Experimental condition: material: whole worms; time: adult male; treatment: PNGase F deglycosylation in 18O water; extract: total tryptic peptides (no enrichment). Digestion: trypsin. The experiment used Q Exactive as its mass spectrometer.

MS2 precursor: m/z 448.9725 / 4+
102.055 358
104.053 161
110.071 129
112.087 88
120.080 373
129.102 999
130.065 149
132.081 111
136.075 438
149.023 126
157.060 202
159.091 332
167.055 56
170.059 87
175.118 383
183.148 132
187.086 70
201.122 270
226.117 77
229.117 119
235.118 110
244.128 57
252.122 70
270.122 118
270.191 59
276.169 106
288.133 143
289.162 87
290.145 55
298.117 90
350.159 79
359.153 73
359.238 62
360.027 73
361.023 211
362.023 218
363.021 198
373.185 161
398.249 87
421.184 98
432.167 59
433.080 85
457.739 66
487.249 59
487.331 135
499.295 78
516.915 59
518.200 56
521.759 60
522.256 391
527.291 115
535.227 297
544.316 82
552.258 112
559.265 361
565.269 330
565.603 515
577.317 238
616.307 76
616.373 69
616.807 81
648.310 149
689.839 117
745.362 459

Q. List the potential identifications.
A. VEWFKDDKPINMDR (0.99)

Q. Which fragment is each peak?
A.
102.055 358 Imm-E
104.053 161 Imm-M
110.071 129 unassigned
112.087 88 Imm-R-NH3
120.080 373 Imm-F
129.102 999 unassigned
130.065 149 unassigned
132.081 111 unassigned
136.075 438 unassigned
149.023 126 unassigned
157.060 202 unassigned
159.091 332 Imm-W
167.055 56 unassigned
170.059 87 unassigned
175.118 383 y(1)
183.148 132 unassigned
187.086 70 unassigned
201.122 270 a(2)
226.117 77 unassigned
229.117 119 b(2)
235.118 110 unassigned
244.128 57 unassigned
252.122 70 unassigned
270.122 118 unassigned
270.191 59 unassigned
276.169 106 unassigned
288.133 143 unassigned
289.162 87 unassigned
290.145 55 y(2)
298.117 90 unassigned
350.159 79 unassigned
359.153 73 int(KDD)
359.238 62 unassigned
360.027 73 unassigned
361.023 211 unassigned
362.023 218 unassigned
363.021 198 unassigned
373.185 161 y(6)++
398.249 87 unassigned
421.184 98 y(3)
432.167 59 unassigned
433.080 85 unassigned
457.739 66 unassigned
487.249 59 int(KDDK)
487.331 135 unassigned
499.295 78 unassigned
516.915 59 unassigned
518.200 56 y(4)-NH3
521.759 60 unassigned
522.256 391 y(12)+++
527.291 115 unassigned
535.227 297 y(4)
544.316 82 unassigned
552.258 112 y(9)++
559.265 361 unassigned
565.269 330 y(13)+++
565.603 515 y(13)+++ isotope
577.317 238 unassigned
616.307 76 y(10)++
616.373 69 unassigned
616.807 81 y(10)++ isotope
648.310 149 y(5)
689.839 117 y(11)++
745.362 459 y(6)